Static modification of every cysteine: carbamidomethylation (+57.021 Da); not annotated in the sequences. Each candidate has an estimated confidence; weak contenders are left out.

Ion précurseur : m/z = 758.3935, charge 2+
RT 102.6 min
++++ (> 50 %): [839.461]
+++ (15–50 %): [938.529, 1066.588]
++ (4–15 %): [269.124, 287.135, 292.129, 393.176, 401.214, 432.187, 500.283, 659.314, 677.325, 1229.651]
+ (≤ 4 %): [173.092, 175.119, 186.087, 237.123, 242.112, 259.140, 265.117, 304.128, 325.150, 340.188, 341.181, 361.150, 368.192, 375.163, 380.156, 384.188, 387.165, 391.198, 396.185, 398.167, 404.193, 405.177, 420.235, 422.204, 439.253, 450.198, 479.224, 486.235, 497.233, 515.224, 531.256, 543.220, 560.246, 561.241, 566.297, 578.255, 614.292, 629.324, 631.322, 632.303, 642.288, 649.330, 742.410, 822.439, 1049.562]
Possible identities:
- GGATYQVPIEVPER, almost certain, 99%
Mass error: -0.3 ppm; Explained intensity: 86%; Backbone bonds with an ion: 10 of 13; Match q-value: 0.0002; Precursor neutral mass: 1514.772 Da; Specificity: one end was not made by the enzyme; Residues whose order the peaks leave open: G1-A3, P12-E13
Fragment ions: 173.092: int. AT, 175.119: y1, 186.087: b3, 237.123: int. TY-CO, 259.140: a4, 265.117: int. TY, 269.124: b4-H2O, 287.135: b4, 292.129: int. YQ, 340.188: int. PIE, 375.163: int. TYQ-H2O, 384.188: y3-NH3, 391.198: int. YQV, 393.176: int. TYQ, 401.214: y3, 420.235: y7++, 422.204: a5, 432.187: b5-H2O, 439.253: int. VPIE, 450.198: b5, 500.283: y4, 560.246: b6-H2O, 578.255: b6, 629.324: y5, 649.330: a7, 659.314: b7-H2O, 677.325: b7, 742.410: y6, 822.439: y7-NH3, 839.461: y7, 938.529: y8, 1049.562: y9-NH3, 1066.588: y9, 1229.651: y10

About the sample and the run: The biological source of the sample is Aquifex aeolicus. Proteolytic enzyme: trypsin. Fragment spectra were generated by HCD and measured on Q Exactive.